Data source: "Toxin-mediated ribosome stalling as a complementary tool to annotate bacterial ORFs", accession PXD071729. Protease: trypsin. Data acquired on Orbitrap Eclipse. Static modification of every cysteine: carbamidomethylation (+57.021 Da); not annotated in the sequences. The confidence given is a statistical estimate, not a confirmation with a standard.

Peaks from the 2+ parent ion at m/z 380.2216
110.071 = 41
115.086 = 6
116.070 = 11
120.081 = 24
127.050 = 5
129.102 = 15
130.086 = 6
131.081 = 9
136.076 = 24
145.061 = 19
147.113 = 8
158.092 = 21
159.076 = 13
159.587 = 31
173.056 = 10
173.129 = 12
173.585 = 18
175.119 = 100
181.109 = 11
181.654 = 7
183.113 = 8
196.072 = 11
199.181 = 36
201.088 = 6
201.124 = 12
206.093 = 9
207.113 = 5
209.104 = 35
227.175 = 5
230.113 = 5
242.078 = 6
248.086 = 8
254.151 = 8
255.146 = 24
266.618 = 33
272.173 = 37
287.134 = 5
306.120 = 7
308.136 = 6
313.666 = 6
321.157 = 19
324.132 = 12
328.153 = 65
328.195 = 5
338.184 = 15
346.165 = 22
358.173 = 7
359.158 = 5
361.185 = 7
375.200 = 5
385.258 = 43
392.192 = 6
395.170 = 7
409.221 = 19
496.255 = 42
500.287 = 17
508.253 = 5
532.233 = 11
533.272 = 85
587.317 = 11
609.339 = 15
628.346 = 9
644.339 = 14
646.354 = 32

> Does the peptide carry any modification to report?
No modification to report.

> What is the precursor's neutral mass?
Take the m/z, subtract 1.00728, multiply what remains by 2, and you get 758.429 Da.

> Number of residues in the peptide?
Peptide length = 7 residues.

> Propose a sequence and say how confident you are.
ILSAAER - 0.95

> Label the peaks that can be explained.
m/z 158.092: y1-NH3+
m/z 175.119: y1+
m/z 199.181: a2+
m/z 227.175: b2+
m/z 230.113: SAA internal
m/z 287.134: y2-NH3+
m/z 358.173: y3-NH3+
m/z 359.158: SAAE internal
m/z 375.200: y3+
m/z 533.272: y5+
m/z 628.346: y6-H2O+
m/z 646.354: y6+
Likely interfering peptide: HAHADLSAYR, 3+, precursor 380.86. Ions: b2+ 209.104, y2+ 338.184, b3+ 346.165, y3+ 409.221, y4+ 496.255, y5+ 609.339